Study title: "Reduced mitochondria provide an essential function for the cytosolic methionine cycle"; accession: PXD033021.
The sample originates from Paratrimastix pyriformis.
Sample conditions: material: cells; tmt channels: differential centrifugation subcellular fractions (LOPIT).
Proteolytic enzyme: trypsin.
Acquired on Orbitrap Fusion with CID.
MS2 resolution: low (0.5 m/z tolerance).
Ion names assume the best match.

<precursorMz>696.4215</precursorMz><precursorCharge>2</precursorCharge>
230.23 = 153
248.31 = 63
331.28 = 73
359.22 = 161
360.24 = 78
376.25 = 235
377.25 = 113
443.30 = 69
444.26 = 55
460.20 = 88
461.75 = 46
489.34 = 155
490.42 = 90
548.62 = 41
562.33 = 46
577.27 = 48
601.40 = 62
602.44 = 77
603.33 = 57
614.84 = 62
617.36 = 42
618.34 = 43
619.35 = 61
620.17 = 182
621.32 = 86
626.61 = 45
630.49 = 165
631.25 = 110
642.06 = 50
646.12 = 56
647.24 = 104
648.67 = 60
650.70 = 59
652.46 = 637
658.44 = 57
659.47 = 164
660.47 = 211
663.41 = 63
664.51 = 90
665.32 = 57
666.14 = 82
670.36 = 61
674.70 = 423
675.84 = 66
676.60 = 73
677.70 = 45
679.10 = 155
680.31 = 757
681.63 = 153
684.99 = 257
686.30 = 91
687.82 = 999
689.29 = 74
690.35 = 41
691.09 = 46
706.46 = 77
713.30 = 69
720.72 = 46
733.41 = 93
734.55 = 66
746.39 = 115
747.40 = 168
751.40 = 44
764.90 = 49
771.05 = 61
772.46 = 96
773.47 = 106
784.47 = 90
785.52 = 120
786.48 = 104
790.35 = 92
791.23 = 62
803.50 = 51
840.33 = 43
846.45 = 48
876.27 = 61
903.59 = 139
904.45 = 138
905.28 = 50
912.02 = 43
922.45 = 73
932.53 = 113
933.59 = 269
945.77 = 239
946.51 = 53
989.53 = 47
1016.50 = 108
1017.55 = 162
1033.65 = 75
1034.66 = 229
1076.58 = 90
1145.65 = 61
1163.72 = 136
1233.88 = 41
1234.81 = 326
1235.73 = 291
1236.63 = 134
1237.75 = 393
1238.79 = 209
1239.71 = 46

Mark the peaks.
y1 = 376.25 | y2 = 489.34 | y3 = 602.44 | y4 = 659.47 | y6 = 932.53 | y7 = 1033.65 | b1 = 359.22 | b2 = 460.20 | b3 = 620.17 | b4 = 733.41 | b5 = 790.35 | b6 = 903.59 | b7 = 1016.50 | a1 = 331.28 | y5 or b5-H2O = 772.46 | precursor-H2O²⁺ = 687.82 | b3 iso1 = 621.32

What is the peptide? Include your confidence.
(tmt)-ETC(cam)LGLLK(tmt)
Probability: 99%

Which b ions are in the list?
b1, b2, b3, b4, b5, b6 and b7.